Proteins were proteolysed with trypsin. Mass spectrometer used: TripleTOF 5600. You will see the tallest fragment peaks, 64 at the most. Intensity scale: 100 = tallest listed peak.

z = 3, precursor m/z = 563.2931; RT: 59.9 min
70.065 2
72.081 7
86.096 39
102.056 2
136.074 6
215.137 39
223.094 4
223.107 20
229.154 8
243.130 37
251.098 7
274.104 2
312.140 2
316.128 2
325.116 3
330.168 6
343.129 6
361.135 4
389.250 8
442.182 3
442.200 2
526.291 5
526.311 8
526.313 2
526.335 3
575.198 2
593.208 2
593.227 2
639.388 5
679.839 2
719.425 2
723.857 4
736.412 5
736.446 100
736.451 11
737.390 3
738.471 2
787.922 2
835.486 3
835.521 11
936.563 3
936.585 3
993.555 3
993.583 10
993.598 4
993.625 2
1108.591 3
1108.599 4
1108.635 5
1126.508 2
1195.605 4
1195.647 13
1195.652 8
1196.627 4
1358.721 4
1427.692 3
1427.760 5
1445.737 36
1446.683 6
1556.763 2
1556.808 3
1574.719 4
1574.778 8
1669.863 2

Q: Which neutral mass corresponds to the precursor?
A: 1686.857 Da; that is (m/z − 1.00728) times 3.

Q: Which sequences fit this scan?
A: IESYSDGTVPLHTLR
Confidence in the match: 0.99

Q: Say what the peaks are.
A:
- imm P, 70.065
- imm V, 72.081
- imm L/I, 86.096
- imm E, 102.056
- imm Y, 136.074
- a2, 215.137
- int. SY-CO, 223.107
- b2, 243.130
- int. SY, 251.098
- int. DGT, 274.104
- b3, 330.168
- int. SDGT, 361.135
- y3, 389.250
- y4, 526.311
- y5, 639.388
- y12++, 679.839
- y6-NH3, 719.425
- y6, 736.446
- y14++, 787.922
- y7, 835.521
- y8, 936.563
- y9, 993.583
- y10, 1108.599
- y11, 1195.647
- y12, 1358.721
- y13-H2O, 1427.760
- y13, 1445.737
- y14-H2O, 1556.763
- y14, 1574.778

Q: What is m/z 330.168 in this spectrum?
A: You are looking at b3 at m/z 330.168, which corresponds to the first 3 residues (IES), charge 1+.